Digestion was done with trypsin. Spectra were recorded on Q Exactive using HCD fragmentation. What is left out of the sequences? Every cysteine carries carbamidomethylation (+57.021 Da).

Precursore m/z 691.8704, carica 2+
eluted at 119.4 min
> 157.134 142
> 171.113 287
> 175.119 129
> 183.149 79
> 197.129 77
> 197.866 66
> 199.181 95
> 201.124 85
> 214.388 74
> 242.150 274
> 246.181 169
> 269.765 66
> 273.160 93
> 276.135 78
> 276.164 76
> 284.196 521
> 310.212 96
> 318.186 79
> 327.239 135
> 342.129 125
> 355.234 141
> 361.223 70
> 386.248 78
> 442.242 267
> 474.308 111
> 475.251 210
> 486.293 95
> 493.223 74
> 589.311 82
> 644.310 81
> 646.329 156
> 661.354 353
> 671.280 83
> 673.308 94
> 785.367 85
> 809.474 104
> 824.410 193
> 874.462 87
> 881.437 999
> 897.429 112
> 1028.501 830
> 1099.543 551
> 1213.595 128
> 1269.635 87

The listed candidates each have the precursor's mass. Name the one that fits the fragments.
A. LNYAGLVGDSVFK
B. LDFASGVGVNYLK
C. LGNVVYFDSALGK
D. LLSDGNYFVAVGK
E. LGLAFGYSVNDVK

The answer is E. The number of matched b and y ions is 1 for A, 1 for B, 2 for C, 1 for D and 11 for E.

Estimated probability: 99%
Assignments:
y2	246.18
y4	475.25
y6	661.35
y7	824.41
y8	881.44
y9	1028.50
y10	1099.54
y12	1269.64
b2	171.11
b3	284.20
b4	355.23
a4	327.24
internal GLA	242.15
internal AFG	276.14